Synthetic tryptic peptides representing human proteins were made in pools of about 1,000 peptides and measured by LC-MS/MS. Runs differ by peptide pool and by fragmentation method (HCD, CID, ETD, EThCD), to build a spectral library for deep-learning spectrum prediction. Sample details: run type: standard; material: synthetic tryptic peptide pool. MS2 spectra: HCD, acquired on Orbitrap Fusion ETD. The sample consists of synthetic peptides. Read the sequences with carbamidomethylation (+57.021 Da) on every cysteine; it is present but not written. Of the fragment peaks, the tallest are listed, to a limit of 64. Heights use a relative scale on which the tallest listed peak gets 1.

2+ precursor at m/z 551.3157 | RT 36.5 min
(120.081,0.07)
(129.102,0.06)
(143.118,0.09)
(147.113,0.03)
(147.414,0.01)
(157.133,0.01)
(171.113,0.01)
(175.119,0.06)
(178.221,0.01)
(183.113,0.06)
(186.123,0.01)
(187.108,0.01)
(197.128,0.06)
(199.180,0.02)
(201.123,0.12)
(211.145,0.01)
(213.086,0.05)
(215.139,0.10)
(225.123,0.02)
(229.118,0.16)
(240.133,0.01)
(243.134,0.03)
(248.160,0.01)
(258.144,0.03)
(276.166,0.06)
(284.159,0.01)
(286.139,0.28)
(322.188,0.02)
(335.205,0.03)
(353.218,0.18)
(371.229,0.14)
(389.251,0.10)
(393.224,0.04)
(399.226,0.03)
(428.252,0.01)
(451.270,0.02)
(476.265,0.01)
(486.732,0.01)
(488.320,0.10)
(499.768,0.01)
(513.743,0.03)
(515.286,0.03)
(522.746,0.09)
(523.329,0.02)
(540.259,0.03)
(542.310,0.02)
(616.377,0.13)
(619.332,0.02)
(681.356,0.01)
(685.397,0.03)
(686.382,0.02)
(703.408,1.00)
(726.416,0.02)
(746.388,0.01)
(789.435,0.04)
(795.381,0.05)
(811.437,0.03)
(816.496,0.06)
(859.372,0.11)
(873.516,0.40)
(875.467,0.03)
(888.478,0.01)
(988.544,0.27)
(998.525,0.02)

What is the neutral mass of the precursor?
1100.617 Da [(m/z − 1.00728) × 2].

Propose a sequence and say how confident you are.
* LDGISQVLTR: confident

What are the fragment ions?
703.408 y6
873.516 y8
286.139 b3
988.544 y9
229.118 b2
371.229 a4
616.377 y5
201.123 a2
488.320 y4
215.139 internal-LT
389.251 y3
143.118 internal-GI-CO
276.166 y2
175.119 y1
197.128 internal-LT-H2O
816.496 y7
258.144 a3
399.226 b4
685.397 y6-H2O
542.310 precursor-H2O^2
686.382 y6-NH3
428.252 y8-H2O^2
171.113 internal-GI